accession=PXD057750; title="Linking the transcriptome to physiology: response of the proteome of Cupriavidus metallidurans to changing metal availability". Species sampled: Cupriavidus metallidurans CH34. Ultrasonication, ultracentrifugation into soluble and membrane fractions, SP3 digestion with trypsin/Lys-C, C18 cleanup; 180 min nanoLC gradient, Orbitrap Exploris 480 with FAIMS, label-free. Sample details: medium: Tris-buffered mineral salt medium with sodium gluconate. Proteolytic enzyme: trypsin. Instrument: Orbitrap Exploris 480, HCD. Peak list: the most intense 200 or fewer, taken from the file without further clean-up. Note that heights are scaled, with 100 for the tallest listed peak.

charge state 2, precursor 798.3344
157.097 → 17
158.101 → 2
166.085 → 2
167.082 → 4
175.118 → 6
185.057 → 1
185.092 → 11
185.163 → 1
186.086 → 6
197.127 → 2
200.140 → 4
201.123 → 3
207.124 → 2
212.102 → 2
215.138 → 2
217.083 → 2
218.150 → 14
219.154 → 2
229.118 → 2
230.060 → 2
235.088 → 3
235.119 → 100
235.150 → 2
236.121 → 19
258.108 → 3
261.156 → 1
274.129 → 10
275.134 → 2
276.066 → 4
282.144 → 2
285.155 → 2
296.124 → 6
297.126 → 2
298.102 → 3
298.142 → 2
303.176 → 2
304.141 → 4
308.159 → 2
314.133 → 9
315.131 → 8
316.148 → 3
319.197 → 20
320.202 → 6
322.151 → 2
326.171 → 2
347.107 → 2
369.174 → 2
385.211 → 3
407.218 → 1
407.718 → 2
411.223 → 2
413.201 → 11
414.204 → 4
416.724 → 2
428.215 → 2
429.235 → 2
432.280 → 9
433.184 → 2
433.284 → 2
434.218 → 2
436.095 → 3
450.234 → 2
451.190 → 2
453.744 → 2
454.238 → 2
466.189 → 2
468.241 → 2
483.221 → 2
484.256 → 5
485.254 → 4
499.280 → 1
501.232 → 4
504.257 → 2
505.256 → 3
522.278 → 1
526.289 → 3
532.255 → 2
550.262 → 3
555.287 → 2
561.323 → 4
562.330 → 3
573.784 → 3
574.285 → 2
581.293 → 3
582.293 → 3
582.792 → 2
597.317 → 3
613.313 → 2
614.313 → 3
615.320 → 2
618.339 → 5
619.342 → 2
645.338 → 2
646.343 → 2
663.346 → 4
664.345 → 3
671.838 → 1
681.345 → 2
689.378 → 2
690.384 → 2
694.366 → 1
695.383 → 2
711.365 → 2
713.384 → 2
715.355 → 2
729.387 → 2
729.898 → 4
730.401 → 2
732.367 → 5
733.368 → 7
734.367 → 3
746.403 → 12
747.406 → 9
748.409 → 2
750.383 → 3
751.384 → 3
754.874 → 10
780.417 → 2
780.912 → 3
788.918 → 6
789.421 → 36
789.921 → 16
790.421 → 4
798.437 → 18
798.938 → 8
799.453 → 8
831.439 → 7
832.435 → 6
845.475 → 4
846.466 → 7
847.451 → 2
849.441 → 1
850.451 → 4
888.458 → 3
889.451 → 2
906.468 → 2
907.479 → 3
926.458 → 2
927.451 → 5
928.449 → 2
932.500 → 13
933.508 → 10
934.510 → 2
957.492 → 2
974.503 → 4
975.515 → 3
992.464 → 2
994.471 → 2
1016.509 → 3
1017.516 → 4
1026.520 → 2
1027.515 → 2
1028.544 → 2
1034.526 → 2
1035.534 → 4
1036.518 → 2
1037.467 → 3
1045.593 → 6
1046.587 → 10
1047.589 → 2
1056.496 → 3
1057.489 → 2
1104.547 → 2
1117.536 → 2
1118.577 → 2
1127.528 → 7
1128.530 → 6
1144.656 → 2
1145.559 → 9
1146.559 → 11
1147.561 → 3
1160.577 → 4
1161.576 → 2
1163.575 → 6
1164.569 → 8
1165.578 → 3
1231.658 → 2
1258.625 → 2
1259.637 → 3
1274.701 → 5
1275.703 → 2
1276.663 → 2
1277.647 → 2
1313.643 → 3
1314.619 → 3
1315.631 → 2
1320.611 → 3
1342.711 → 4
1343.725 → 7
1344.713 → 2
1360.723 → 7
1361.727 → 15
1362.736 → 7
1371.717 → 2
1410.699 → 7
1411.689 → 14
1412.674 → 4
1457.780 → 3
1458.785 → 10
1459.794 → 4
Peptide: C(+57.02)DC(+57.02)GEQLDLAMQR 90%
Mods: carbamidomethylation on C1 and carbamidomethylation on C3; Chemical formula: C61H102N20O24S3; Calculated monoisotopic mass: 1594.6538 Da; Intensity explained: 7%; Bonds covered: 10 of 12; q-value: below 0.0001; Source protein: GTP cyclohydrolase-2 (ribA, Q1LRZ6); Order not fixed by the main ion series: C1-D2, G4-E5
Matched peaks:
y6: 733.368
y7: 846.466
y1: 175.118
y5: 618.339
y8: 974.503
y10: 1160.577
b2: 276.066
y4: 505.256
y6 iso1: 734.367
y8 iso1: 975.515
b3: 436.095
y11: 1320.611
y3: 434.218
y6-H2O: 715.355
y10 iso1: 1161.576
y5 iso1: 619.342
y2: 303.176
y8-NH3: 957.492